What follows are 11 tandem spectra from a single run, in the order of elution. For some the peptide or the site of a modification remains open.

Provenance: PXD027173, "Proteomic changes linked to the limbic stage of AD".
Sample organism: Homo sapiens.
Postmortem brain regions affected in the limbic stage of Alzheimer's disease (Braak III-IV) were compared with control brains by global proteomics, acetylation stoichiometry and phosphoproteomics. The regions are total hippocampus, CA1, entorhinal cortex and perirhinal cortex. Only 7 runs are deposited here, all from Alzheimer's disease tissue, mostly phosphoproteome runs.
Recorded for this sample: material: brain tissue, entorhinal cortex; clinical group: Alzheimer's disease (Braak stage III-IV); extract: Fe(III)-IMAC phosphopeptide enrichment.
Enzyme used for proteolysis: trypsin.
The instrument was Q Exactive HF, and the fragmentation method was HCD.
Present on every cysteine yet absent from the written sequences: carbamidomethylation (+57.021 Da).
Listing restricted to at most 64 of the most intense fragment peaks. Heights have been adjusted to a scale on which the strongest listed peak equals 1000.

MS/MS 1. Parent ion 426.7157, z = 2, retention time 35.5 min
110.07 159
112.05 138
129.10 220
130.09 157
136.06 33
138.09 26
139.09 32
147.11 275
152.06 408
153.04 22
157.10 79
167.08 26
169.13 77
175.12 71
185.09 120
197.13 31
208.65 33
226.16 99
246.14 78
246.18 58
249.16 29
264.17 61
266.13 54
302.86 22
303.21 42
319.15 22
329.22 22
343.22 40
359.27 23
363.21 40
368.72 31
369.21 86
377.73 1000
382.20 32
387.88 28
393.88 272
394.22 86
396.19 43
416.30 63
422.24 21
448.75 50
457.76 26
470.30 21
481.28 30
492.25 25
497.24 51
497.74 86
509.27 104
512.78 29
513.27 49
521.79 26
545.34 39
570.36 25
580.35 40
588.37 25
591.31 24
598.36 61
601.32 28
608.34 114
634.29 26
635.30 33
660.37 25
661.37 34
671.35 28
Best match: S[Phospho]PTQIVK (prob. 98%)
Peak assignments: precursor-H3PO4++ (377.73) | y1 (147.11) | y1-H2O (129.10) | y1-NH3 (130.09) | b6-H3PO4 (608.34) | b5-H3PO4 (509.27) | y2 (246.18) | b4-H3PO4 (396.19) | y6++ (343.22) | b2-H3PO4 (167.08) | y5-H2O (570.36) | y5 (588.37) | y3 (359.27) | y4-NH3 (470.30)

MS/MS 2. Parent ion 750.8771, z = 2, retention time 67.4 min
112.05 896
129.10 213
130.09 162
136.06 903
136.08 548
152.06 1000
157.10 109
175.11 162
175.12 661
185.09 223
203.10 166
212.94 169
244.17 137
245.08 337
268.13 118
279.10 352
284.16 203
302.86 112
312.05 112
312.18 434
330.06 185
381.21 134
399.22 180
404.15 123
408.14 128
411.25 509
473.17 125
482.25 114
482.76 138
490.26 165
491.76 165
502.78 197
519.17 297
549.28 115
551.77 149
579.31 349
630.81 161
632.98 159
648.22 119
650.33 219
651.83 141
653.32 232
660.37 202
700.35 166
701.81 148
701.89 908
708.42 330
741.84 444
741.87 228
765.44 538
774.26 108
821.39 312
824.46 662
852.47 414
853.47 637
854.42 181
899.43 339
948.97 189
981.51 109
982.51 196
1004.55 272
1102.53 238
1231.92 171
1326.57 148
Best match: TPSLPT[Phospho]PPTREPK (prob. 90%)
Peak assignments: precursor-H3PO4++ (701.89) | y7 (824.46) | b6-H3PO4 (579.31) | y9-H3PO4 (1004.55) | y9 (1102.53) | precursor-H2O++ (741.87) | y1-H2O (129.10) | y9-H3PO4++ (502.78) | b4 (399.22) | y12++ (700.35) | y1-NH3 (130.09) | y9++ (551.77) | y11++ (651.83) | y2 (244.17) | b4-H2O (381.21) | b3-H2O (268.13)

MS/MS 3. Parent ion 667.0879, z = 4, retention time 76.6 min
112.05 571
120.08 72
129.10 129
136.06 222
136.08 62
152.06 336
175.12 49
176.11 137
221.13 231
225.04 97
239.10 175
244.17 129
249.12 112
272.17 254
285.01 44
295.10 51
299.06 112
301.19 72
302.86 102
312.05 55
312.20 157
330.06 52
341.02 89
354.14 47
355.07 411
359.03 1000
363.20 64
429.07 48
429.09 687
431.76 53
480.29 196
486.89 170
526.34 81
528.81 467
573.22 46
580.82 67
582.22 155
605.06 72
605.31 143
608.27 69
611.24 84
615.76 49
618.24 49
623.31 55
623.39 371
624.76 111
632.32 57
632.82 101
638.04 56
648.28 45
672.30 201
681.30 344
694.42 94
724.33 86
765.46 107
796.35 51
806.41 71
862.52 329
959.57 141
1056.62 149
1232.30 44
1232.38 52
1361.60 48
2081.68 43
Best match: FTPPAESGS[Phospho]PSKETLPPPAAPPKPGK (prob. 55%); else FTPPAES[Phospho]GSPSKETLPPPAAPPKPGK (prob. 15%); else FTPPAESGSPS[Phospho]KETLPPPAAPPKPGK (prob. 15%); else FTPPAESGSPSKET[Phospho]LPPPAAPPKPGK (prob. 5%)
These differ only in where the modification sits.
Peak assignments for the leading candidate: y11++ (528.81) | y6 (623.39) | y9 (862.52) | a2 (221.13) | y10++ (480.29) | y6++ (312.20) | y11 (1056.62) | y24++++ isotope (605.31) | y10 (959.57) | y1-H2O (129.10) | b2 (249.12) | y8 (765.46) | y7 (694.42) | y5 (526.34) | y24++++ (605.06) | y3 (301.19) | imm F (120.08) | y24+++ (806.41) | int PPPA (363.20) | y9++ (431.76) | b15-H2O++ (796.35)

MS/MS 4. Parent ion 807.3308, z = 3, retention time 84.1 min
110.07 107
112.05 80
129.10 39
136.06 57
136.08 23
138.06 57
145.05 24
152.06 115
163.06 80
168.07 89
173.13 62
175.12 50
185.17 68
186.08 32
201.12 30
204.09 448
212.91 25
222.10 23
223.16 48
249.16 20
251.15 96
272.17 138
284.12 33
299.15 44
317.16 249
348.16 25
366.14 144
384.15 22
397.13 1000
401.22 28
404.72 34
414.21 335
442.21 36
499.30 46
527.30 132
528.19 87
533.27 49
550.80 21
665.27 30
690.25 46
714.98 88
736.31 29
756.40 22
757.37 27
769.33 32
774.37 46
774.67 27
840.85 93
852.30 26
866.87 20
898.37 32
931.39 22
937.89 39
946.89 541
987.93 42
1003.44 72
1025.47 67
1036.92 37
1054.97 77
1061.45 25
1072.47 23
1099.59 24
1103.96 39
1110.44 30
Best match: SLM[Oxidation]LENTECHSIYEES[Phospho]PER (prob. 80%); else SLM[Oxidation]LENTECHS[Phospho]IYEESPER (prob. 10%)
These differ only in where the modification sits.
Peak assignments for the leading candidate: imm H (110.07) | a2 (173.13) | y1 (175.12) | y16-H3PO4++ (987.93) | y16++ (1036.92) | y17++ (1110.44) | b2 (201.12) | y3 (401.22) | precursor-H3PO4+++ (774.67) | b3 (348.16) | y17-H3PO4++ (1061.45) | imm Y (136.08) | y15-H3PO4++ (931.39) | y14-H3PO4++ (866.87)

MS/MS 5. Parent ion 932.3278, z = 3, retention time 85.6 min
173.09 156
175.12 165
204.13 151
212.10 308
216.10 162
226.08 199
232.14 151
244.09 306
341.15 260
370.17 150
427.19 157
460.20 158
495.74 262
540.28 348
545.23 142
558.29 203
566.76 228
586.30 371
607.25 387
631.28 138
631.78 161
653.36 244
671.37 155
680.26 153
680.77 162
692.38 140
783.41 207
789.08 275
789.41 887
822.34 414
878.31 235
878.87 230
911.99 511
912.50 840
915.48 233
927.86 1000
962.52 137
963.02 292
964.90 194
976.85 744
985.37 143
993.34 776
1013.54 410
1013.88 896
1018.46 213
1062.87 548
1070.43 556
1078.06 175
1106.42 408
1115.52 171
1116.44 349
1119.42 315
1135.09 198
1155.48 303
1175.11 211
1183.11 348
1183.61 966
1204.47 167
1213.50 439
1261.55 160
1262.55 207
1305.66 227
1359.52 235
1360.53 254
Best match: M[Oxidation]ES[Phospho]EGGADDSAEEGDLLDDDDNEDR (prob. 40%); else M[Oxidation]ESEGGADDS[Phospho]AEEGDLLDDDDNEDR (prob. 15%)
These differ only in where the modification sits.
Peak assignments for the leading candidate: y8 (993.34) | y9 (1106.42) | y7 (878.31) | y1 (175.12)

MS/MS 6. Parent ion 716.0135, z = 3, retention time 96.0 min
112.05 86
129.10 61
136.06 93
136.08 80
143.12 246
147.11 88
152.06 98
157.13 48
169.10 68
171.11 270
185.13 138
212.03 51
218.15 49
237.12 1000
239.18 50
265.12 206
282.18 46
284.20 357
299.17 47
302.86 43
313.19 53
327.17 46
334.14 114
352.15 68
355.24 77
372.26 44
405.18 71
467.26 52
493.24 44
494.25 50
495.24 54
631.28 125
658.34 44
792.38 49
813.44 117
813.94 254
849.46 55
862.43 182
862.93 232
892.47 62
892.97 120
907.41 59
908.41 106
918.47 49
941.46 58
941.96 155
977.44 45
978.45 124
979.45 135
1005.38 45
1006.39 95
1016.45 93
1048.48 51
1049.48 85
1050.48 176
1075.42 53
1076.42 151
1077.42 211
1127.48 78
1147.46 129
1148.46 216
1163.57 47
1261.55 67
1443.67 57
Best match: TYSAPAINAIQGGSFES[Phospho]PKK (prob. 75%); else TYSAPAINAIQGGS[Phospho]FESPKK (prob. 15%)
These differ only in where the modification sits.
Peak assignments for the leading candidate: a2 (237.12) | y16++ isotope (862.93) | b2 (265.12) | y16++ (862.43) | y18-H3PO4++ isotope (892.97) | y16-H3PO4++ (813.44) | b3-H2O (334.14) | y9 (1016.45) | y1 (147.11) | imm Y (136.08) | y10-NH3 (1127.48) | y3-NH3 (355.24) | b4-H2O (405.18) | b3 (352.15) | y18-H3PO4++ (892.47) | y1-H2O (129.10) | y18++ (941.46) | int AIQ (313.19) | int PAINA (467.26) | y9-H3PO4 (918.47) | int AIN (299.17) | int SAPA (327.17) | int PAI (282.18) | y3 (372.26)

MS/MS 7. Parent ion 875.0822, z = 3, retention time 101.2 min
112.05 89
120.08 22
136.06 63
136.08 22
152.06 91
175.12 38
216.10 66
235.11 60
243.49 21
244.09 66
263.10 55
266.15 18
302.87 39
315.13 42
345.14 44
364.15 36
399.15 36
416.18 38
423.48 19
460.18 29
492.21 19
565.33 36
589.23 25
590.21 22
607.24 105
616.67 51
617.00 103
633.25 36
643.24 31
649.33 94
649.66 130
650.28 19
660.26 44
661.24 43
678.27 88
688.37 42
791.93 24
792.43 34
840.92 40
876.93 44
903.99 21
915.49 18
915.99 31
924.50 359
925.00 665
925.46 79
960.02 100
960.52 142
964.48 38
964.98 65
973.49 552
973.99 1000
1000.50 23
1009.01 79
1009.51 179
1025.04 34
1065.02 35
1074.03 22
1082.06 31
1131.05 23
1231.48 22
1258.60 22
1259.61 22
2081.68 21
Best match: DFTNEAPPAPLPDASASPLS[Phospho]PHRR (prob. 55%); else DFTNEAPPAPLPDASAS[Phospho]PLSPHRR (prob. 30%); else DFTNEAPPAPLPDAS[Phospho]ASPLSPHRR (prob. 5%)
These differ only in where the modification sits.
Peak assignments for the leading candidate: y18++ isotope (973.99) | y18-H3PO4++ isotope (925.00) | y18++ (973.49) | y18-H3PO4++ (924.50) | y19++ isotope (1009.51) | y19-H3PO4++ isotope (960.52) | b5 (607.24) | y19-H3PO4++ (960.02) | b6 (678.27) | y19++ (1009.01) | y18-NH3++ (964.98) | a2 (235.11) | b2 (263.10) | int TNE (345.14) | b6-H2O (660.26) | b6-NH3 (661.24) | int NEA (315.13) | y15++ (840.92) | y18-H2O++ (964.48) | y1 (175.12) | int TNEA (416.18) | y4 (565.33) | b3 (364.15) | y20-NH3++ (1065.02) | y15-H3PO4++ isotope (792.43) | b4-H2O (460.18) | b5-H2O (589.23) | y15-H3PO4++ (791.93) | y19-NH3++ (1000.50) | y11 isotope (1259.61) | imm F (120.08) | b5-NH3 (590.21) | y11 (1258.60) | int FTNE (492.21) | a6 (650.28) | int APP (266.15)

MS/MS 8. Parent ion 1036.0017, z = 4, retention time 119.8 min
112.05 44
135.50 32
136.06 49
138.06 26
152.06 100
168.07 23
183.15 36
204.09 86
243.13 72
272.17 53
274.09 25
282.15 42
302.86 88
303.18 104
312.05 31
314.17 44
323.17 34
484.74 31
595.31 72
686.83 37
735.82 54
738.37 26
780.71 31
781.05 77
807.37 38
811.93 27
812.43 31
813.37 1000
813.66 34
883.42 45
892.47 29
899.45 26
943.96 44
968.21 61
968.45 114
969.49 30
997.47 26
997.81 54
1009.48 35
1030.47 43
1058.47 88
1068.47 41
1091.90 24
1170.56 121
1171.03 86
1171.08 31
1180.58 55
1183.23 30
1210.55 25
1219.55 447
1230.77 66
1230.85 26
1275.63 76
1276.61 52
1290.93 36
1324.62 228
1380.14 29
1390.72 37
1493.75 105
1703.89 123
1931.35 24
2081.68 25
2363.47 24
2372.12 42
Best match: LEAPPSPSLGSGLGTEPLPPQPTEPSSPERS[Phospho]PPSPATDQR (prob. 40%); else LEAPPSPSLGSGLGTEPLPPQPTEPSS[Phospho]PERSPPSPATDQR (prob. 25%); else LEAPPSPSLGSGLGTEPLPPQPTEPSSPERSPPS[Phospho]PATDQR (prob. 10%); else LEAPPSPSLGSGLGTEPLPPQPT[Phospho]EPSSPERSPPSPATDQR (prob. 10%)
These differ only in where the modification sits.
Peak assignments for the leading candidate: y22+++ (813.37) | y22++ (1219.55) | y24++ (1324.62) | b18 (1703.89) | y22-H3PO4++ (1170.56) | b16 (1493.75) | y2 (303.18) | y19++ (1058.47) | y21++ (1171.03) | y24-H3PO4++ (1275.63) | b6 (595.31) | b2 (243.13) | y37+++ (1276.61) | y24+++ (883.42) | b3 (314.17) | int PPS (282.15) | y19-H3PO4++ (1009.48) | int PPQ (323.17) | y9++ (484.74) | y25-H2O++ (1380.14) | b9 (892.47) | y22-H2O++ (1210.55)

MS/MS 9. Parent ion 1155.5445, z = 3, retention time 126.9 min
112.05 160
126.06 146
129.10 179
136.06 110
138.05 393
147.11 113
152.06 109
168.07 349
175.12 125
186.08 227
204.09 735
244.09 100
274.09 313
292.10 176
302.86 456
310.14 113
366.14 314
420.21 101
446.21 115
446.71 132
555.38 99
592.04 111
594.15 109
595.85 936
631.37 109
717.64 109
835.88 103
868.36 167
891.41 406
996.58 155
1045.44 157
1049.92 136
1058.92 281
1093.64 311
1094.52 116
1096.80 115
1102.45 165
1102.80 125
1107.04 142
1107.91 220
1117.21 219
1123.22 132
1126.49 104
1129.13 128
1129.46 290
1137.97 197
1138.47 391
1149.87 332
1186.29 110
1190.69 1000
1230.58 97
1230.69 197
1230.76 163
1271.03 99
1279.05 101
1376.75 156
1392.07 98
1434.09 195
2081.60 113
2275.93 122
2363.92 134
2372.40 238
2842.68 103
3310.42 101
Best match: S[Phospho]PSSPIHEEDEEKLSEDVDAPPPLGGAELALR (prob. 45%); else SPSS[Phospho]PIHEEDEEKLSEDVDAPPPLGGAELALR (prob. 10%)
These differ only in where the modification sits.
Peak assignments for the leading candidate: y12 (1190.69) | y12++ (595.85) | b20++ isotope (1138.47) | precursor-NH3+++ (1149.87) | y11 (1093.64) | b20-NH3++ (1129.46) | b20++ (1137.97) | b19++ (1102.45) | y14 (1376.75) | y10 (996.58) | y1 (175.12) | y13++ (631.37)

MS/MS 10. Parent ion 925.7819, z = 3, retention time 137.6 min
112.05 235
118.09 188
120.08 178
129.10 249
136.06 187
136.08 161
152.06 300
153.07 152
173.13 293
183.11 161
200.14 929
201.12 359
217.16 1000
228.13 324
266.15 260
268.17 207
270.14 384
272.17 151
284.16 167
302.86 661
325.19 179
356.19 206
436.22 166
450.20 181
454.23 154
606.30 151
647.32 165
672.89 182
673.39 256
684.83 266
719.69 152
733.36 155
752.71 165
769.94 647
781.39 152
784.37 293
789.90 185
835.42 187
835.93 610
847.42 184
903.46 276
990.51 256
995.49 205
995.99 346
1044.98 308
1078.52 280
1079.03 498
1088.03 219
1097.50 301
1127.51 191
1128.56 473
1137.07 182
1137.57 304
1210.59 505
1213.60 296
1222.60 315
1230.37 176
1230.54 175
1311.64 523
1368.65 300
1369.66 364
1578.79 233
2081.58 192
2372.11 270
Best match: NLQQYHPTDITGPLNLSDPS[Phospho]VSTVV (prob. 45%); else NLQQYHPTDITGPLNLS[Phospho]DPSVSTVV (prob. 45%); else NLQQYHPTDITGPLNLSDPSVS[Phospho]TVV (prob. 10%)
These differ only in where the modification sits.
Peak assignments for the leading candidate: y2 (217.16) | a2 (200.14) | b11 (1311.64) | b10 (1210.59) | b12 isotope (1369.66) | b18-H2O++ isotope (995.99) | b2 (228.13) | b21-H3PO4++ isotope (1137.57) | b9 (1097.50) | b12 (1368.65) | b6 (784.37) | b16++ (903.46) | b12++ (684.83) | b14 (1578.79) | int GPL (268.17) | b3 (356.19) | b18-H2O++ (995.49) | b20-H2O++ (1127.51) | y1 (118.09) | b14++ (789.90) | b21-H3PO4++ (1137.07) | int PLN (325.19) | b5 (647.32) | imm Y (136.08) | b13++ (733.36) | b14-NH3++ (781.39)

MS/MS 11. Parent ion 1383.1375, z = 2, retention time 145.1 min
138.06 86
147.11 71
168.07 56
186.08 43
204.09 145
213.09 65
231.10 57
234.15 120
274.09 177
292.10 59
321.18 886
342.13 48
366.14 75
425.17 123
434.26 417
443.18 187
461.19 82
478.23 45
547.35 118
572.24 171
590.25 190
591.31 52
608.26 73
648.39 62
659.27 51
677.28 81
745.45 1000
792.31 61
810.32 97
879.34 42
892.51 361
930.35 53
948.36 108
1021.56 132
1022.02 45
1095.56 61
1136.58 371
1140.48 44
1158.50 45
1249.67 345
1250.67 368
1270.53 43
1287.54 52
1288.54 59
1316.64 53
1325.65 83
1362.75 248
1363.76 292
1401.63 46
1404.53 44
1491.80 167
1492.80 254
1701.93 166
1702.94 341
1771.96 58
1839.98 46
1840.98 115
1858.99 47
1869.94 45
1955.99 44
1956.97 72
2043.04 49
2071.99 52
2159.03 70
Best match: ETETFSDSS[Phospho]PIEIIDEFPTLISSK (prob. 80%); else ETETFSDS[Phospho]SPIEIIDEFPTLISSK (prob. 20%)
These differ only in where the modification sits.
Peak assignments for the leading candidate: y7 (745.45) | y3 (321.18) | y4 (434.26) | y10 (1136.58) | y11 isotope (1250.67) | y8 (892.51) | y11 (1249.67) | y12 isotope (1363.76) | y13 isotope (1492.80) | y12 (1362.75) | b5-H2O (590.25) | b4-H2O (443.18) | y13 (1491.80) | y15 (1701.93) | y9 (1021.56) | y2 (234.15) | y5 (547.35) | b7 (810.32) | b4 (461.19) | b6-H2O (677.28) | b5 (608.26) | y1 (147.11) | b2-H2O (213.09) | y6 (648.39) | b7-H2O (792.31) | b2 (231.10) | b3-H2O (342.13) | b8-H2O (879.34)